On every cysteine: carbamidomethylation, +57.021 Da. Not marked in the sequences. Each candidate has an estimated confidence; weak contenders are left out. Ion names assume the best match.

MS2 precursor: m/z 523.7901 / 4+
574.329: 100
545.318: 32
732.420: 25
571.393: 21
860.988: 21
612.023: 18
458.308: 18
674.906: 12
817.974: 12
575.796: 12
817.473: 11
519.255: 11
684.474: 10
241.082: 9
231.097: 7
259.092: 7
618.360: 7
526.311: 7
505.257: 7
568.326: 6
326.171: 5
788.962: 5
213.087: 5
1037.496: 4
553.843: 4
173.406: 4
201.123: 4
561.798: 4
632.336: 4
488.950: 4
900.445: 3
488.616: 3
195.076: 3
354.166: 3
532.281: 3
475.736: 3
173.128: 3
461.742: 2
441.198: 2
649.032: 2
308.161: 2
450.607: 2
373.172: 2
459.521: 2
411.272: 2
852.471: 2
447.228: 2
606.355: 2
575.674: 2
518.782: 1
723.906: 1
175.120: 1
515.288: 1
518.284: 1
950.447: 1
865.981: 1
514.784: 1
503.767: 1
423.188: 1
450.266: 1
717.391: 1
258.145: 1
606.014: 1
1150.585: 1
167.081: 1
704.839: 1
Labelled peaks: [(175.120, "y1 +R"), (458.308, "y4 +GIL"), (571.393, "y5 +I"), (684.474, "y6 +L"), (411.272, "y7++ +H"), (553.843, "y9++ +RQ[Deamidated]"), (618.360, "y10++ +E"), (674.906, "y11++ +L"), (732.420, "y12++ +D"), (488.616, "y12+++"), (788.962, "y13++ +L"), (526.311, "y13+++"), (817.473, "y14++ +G"), (545.318, "y14+++"), (860.988, "y15++ +S"), (574.329, "y15+++"), (612.023, "y16+++ +I"), (259.092, "b2 +EE"), (704.839, "b12++"), (723.906, "y12-NH3++"), (852.471, "y15-NH3++"), (241.082, "b2-H2O"), (354.166, "b3-H2O"), (441.198, "b4-H2O"), (231.097, "a2"), (173.128, "IS-CO internal"), (201.123, "IS internal"), (258.145, "ISG internal"), (373.172, "SGLD internal"), (488.950, "y12+++ isotope"), (817.974, "y14++ isotope")]
Top hit: EEISGLDLERQ[Deamidated]HLIGILR
How sure: 98%
Modifications: deamidation on Q11 | Theoretical neutral mass: 2091.1324 Da | Mass error: -0.5 ppm | Explained intensity: 77% | Backbone bonds with an ion: 13 of 17 | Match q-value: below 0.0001 | From protein: Cell wall synthesis protein Wag31 (FEAC_18950, A0A0D8FTG4) | Residues: 197-214 | Precursor neutral mass: 2091.131 Da

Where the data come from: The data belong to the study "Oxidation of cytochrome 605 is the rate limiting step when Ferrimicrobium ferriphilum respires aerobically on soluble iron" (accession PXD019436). The sample was obtained from Ferrimicrobium acidiphilum DSM 19497. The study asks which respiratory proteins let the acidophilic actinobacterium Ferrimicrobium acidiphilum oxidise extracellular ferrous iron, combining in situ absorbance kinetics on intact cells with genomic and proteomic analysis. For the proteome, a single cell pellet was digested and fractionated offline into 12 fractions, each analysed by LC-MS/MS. Experimental condition: strain: DSM 19497; material: cells. The protease here was trypsin. Instrument = Orbitrap Fusion; fragmentation = HCD.